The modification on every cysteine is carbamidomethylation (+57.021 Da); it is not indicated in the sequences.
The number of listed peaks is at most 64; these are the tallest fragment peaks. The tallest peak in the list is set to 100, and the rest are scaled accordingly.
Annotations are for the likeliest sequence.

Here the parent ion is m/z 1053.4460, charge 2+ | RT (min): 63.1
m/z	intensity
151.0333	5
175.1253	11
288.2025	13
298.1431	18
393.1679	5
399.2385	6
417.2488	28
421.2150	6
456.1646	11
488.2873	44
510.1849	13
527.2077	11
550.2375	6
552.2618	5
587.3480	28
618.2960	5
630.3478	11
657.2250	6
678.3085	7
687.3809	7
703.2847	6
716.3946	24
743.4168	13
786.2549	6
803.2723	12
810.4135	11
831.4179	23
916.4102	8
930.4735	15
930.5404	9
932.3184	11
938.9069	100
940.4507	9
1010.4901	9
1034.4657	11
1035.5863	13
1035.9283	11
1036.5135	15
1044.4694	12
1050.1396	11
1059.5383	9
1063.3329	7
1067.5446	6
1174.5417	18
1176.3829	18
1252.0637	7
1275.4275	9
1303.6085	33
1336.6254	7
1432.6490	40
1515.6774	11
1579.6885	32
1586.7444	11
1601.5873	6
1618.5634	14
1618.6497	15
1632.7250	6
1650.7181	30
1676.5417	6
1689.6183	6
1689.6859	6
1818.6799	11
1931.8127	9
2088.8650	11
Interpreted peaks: y2 at 288.20 | y3 at 417.25 | y4 at 488.29 | y5 at 587.35 | y6 at 716.39 | y7 at 831.42 | y8 at 930.47 | y9 at 1059.54 | y10 at 1174.54 | y11 at 1303.61 | y12 at 1432.65 | y13 at 1579.69 | y14 at 1650.72 | y16 2+ at 938.91 | b4 at 456.16 | b5 at 527.21 | b7 at 803.27 | b8 at 932.32 | b10 at 1176.38 | b15 at 1689.62 | b16 at 1818.68 | y3-H2O at 399.24 | y13-CH4SO at 1515.68 | y14-H2O at 1632.73 | b5-NH3 at 510.18 | b6-NH3 at 657.23 | b7-NH3 at 786.25 | b14-NH3 at 1601.59
Assignment: DNPEAM(ox)EEDEVDEVAEIR, 99%
Mods: oxidation on M6
Molecular formula: C84H132N22O39S
Calculated mass: 2104.8743 Da
Error: +1.5 ppm
Matched intensity: 63%
Order not shown by the fragments: D1-N2, P3-E4, I17-R18

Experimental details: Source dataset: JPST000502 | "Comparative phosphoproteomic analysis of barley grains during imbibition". Experimental condition: organism: Hordeum vulgare; strain: Golden Promise; material: embryo; extract: phosphopeptide enrichment (HAMMOC, titania). The peptides come from proteins digested with trypsin. The instrument was TripleTOF 5600.